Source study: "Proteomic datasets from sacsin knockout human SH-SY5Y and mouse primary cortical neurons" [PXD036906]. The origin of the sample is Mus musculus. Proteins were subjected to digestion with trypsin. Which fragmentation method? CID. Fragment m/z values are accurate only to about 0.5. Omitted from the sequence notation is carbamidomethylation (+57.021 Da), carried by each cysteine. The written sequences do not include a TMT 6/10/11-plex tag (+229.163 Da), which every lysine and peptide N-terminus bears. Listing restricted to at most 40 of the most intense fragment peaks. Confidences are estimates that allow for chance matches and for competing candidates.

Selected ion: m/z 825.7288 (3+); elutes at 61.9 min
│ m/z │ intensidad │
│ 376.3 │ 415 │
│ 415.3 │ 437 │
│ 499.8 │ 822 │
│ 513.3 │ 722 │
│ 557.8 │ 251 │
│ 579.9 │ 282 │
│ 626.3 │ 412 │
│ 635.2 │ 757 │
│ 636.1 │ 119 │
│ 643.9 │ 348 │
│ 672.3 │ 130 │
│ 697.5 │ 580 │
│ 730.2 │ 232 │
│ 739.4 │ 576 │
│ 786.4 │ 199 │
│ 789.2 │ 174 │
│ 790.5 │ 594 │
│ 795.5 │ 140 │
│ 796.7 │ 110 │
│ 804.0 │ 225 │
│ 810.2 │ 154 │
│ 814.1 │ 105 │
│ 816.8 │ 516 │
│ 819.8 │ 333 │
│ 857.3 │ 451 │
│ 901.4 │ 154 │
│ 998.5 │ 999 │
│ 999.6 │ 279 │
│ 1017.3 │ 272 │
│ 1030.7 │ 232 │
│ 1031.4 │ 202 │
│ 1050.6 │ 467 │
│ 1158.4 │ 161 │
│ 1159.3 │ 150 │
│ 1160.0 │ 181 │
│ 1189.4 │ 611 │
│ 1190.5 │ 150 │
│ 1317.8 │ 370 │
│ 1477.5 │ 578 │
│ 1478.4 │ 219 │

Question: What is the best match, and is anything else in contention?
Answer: GQPCNACGDQCPGFALHK, 0.99

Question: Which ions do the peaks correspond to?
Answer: {"998.5": "y7", "499.8": "y7 2+", "513.3": "y2", "1189.4": "b9", "697.5": "y4", "1477.5": "b11", "739.4": "b11 2+", "1050.6": "b17 2+", "857.3": "b6", "415.3": "b2", "376.3": "y1", "626.3": "y3", "643.9": "y9 2+", "819.8": "precursor-H2O 3+", "579.9": "y8 2+", "999.6": "y7 13C", "1017.3": "b7", "1030.7": "y16 2+", "1478.4": "b11 13C", "786.4": "b5", "1158.4": "y8", "810.2": "y12 2+", "901.4": "y6", "1190.5": "b9 13C", "672.3": "b4"}

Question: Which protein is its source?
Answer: Prickle planar cell polarity protein 2 (Prickle2, A7YQ68), residues 24 to 41.

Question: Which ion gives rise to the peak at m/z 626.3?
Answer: m/z 626.3 is due to y3, that is, the last 3 residues (LHK), charge 1+.

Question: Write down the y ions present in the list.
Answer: y1, y2, y3, y4, y6, y7, y8, y9, y12 and y16.